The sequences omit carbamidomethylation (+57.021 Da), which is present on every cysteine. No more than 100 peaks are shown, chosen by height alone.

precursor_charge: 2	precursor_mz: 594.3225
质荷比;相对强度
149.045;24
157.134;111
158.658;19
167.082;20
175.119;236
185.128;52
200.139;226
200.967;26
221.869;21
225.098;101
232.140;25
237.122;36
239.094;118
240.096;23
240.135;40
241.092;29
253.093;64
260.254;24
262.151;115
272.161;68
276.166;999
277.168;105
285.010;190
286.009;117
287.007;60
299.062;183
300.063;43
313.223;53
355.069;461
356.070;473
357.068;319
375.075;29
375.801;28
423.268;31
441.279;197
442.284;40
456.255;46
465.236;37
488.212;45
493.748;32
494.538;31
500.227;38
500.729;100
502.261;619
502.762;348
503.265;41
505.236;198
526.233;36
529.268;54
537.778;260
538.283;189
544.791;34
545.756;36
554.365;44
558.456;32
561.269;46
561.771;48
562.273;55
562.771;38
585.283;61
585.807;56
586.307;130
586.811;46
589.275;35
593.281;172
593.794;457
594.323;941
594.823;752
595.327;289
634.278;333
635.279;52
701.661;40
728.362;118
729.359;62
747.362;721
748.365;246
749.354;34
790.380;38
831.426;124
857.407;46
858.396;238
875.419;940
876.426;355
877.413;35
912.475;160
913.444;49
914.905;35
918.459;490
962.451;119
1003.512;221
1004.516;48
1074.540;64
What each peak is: a2+ 157.13; y1+ 175.12; b2+ 185.13; int(AK) 200.14; y2+ 276.17; y2+ isotope 277.17; b3+ 313.22; b4-H2O+ 423.27; b4+ 441.28; b4+ isotope 442.28; y4-NH3+ 488.21; y8-NH3++ 493.75; y8++ 502.26; y8++ isotope 502.76; y8++ 2nd isotope 503.27; y4+ 505.24; y9-NH3++ 529.27; y9++ 537.78; y9++ isotope 538.28; b5+ 554.37; precursor-NH3++ 585.81; precursor++ 594.32; precursor++ isotope 594.82; precursor++ 2nd isotope 595.33; y5+ 634.28; y5+ isotope 635.28; y6+ 747.36; y6+ isotope 748.37; y7-H2O+ 857.41; y7-NH3+ 858.40; y7+ 875.42; y7+ isotope 876.43; b8+ 912.48; y8+ 1003.51; y8+ isotope 1004.52
Assignment: IAKQLENDTR [0.99]
Modified residues: none; Bonds covered: 8 of 9; From protein: Retinoblastoma-associated protein (RB1, P06400); Neutral mass: 1186.630 Da; Order taken from the database: N7-D8

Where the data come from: Organism of origin: Homo sapiens. Enzymatic digestion was performed using trypsin. Fragmentation technique: HCD.